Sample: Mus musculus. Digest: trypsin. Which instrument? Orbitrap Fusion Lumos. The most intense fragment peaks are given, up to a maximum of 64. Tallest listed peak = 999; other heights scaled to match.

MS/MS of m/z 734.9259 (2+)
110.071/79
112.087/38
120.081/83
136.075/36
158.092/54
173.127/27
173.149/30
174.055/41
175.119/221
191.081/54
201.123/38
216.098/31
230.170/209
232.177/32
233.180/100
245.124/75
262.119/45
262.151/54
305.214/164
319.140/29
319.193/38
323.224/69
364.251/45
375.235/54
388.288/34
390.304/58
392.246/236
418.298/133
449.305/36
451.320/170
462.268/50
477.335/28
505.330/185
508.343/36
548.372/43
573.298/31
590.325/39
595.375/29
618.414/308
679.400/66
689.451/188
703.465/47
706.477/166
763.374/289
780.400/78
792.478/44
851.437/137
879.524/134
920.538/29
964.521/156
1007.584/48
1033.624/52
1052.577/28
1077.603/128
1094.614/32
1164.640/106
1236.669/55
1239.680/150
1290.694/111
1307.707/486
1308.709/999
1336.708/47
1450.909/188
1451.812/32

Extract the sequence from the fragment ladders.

The precursor at m/z 734.9259, charge 2+, has a neutral mass of 1467.837 Da.

Take water plus a proton (19.018) as the start and read the y series from the C-terminus:
y1 175.119: +156.101 = R
y2 262.151: +87.032 = S
y3 375.235: +113.084 = L/I
y4 462.268: +87.033 = S
y5 590.325: +128.057 = Q
y6 780.400: +190.075 = W(+3.99)
y7 851.437: +71.037 = A
y8 964.521: +113.084 = L/I
y9 1077.603: +113.082 = L/I
From the last y ion to the whole peptide (MH+): 391.24 = S with the terminal +304.21

The b ladder begins at 1.007 (a proton) and is read from the N-terminus:
b1 392.246: +391.239 = S with the terminal +304.21
b2 505.330: +113.084 = L/I
b3 618.414: +113.084 = L/I
b4 689.451: +71.037 = A
b5 879.524: +190.073 = W(+3.99)
b6 1007.584: +128.060 = Q
b7 1094.614: +87.030 = S
MH+ less water exceeds the last b ion by 356.22, corresponding to a stretch of undetermined residues

Assigned peptide (+304.21)-SLLAW(+3.99)QSLSR, theoretical mass 1467.837 Da. Telling L from I takes more than these masses.

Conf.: good
Peak assignments: immonium R-17 = 112.087 | y1-17 = 158.092 | y1 = 175.119 | y2-17 = 245.124 | y2 = 262.151 | whole tag = 305.214 | a1 = 364.251 | y3 = 375.235 | b1 = 392.246 | y4 = 462.268 | a2 = 477.335 | b2 = 505.330 | y5-17 = 573.298 | y5 = 590.325 | b3 = 618.414 | b4 = 689.451 | y6-17 = 763.374 | y6 = 780.400 | y7 = 851.437 | b5 = 879.524 | y8 = 964.521 | b6 = 1007.584 | y9 = 1077.603 | b7 = 1094.614